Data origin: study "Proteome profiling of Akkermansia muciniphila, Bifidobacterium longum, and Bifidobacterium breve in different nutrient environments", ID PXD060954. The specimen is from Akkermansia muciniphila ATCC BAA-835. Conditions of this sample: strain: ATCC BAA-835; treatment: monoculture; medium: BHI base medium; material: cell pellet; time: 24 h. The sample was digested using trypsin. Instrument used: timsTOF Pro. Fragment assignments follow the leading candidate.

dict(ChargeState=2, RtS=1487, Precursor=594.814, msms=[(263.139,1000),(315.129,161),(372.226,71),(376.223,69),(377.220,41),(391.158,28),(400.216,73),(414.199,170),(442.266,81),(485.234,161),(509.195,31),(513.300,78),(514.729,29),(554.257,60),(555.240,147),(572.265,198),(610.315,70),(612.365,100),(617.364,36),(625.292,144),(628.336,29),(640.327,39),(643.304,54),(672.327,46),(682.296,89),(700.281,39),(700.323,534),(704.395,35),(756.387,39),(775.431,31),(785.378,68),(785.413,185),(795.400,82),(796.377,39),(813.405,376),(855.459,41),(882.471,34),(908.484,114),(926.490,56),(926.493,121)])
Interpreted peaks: 263.139: y2, 700.323: b8, 813.405: b9, 572.265: b6, 785.413: a9, 414.199: b4, 485.234: b5, 315.129: b3, 555.240: b6-NH3, 625.292: b7-H2O, 926.493: b10, 908.484: b10-H2O, 795.400: b9-H2O, 376.223: y3, 554.257: b6-H2O, 643.304: b7, 672.327: a8, 796.377: b9-NH3, 617.364: y6, 704.395: y7, 775.431: y8
Putative peptide: NAEVASAGILPF
Est. probability: 0.99
Modified residues: none
Elemental formula: C54H85N13O17
Cleavages seen: 8 of 11
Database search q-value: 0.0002
Neutral mass: 1187.613 Da